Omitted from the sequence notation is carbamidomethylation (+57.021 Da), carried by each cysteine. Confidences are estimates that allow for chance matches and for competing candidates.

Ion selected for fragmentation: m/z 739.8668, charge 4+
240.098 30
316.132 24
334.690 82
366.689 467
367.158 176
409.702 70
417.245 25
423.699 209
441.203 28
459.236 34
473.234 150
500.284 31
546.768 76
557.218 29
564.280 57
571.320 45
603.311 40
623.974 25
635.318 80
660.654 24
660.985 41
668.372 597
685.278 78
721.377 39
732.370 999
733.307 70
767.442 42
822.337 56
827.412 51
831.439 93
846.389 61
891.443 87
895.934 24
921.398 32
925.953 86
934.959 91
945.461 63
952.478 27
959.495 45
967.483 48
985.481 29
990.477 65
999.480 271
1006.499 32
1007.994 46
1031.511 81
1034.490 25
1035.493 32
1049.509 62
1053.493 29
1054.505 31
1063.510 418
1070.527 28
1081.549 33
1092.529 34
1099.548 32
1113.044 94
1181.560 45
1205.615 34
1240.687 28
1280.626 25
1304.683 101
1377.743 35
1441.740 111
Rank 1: M[+15.9949]RHYEIVFIVHPDQSEQVPAM[+15.9949]IER (prob. 99%)
Modified residues: oxidation on M1 and oxidation on M21 | Molecular formula: C130H202N36O39S2 | Theoretical neutral mass: 2955.4371 Da | Mass error: +0.3 ppm | Share of listed intensity explained: 86% | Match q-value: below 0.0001 | Source protein: Small ribosomal subunit protein bS6 (rpsF, Q0K9E5) | Position in protein: 1-24 | Taxon: Cupriavidus necator | Neutral mass: 2955.438 Da
Ion assignments: y6 732.370, y6-CH4SO 668.372, y6²⁺ 366.689, b17²⁺ 1063.510, b16²⁺ 999.480, b6²⁺ 423.699, b5²⁺ 367.158, b7²⁺ 473.234, b11 1441.740, b10 1304.683, b18²⁺ 1113.044, y7 831.439, b15²⁺ 934.959, b14²⁺ 891.443, b15-H2O²⁺ 925.953, y6-CH4SO²⁺ 334.690, y5 635.318, internal PDQSEQ 685.278, b8²⁺ 546.768, b5 733.307, b16-H2O²⁺ 990.477, b7 945.461, b6 846.389, y4 564.280, b13²⁺ 827.412, y8 959.495, y5-CH4SO 571.320, y7-CH4SO 767.442, b9²⁺ 603.311, b11²⁺ 721.377, b11-CH4SO 1377.743, b9 1205.615, b8 1092.529, y17²⁺ 1006.499, b17-H2O²⁺ 1054.505, y4-CH4SO 500.284, internal PDQSE 557.218, y9-H2O 1070.527, b10-CH4SO 1240.687, b3 441.203, y3 417.245, internal PAM[+15.9949] 316.132

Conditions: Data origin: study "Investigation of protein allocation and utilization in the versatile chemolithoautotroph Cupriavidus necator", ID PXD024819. Sample from Cupriavidus necator H16. Recorded for this sample: strain: H16 (DSM 428); genome: GCA_000009285.2; material: whole cells; setting: chemostat steady state; medium: minimal medium, ammonium limitation (fructose carbon source); dilution rate: 0.20 per hour. Proteolysis was carried out with trypsin. Fragmentation: HCD; instrument: Q Exactive HF.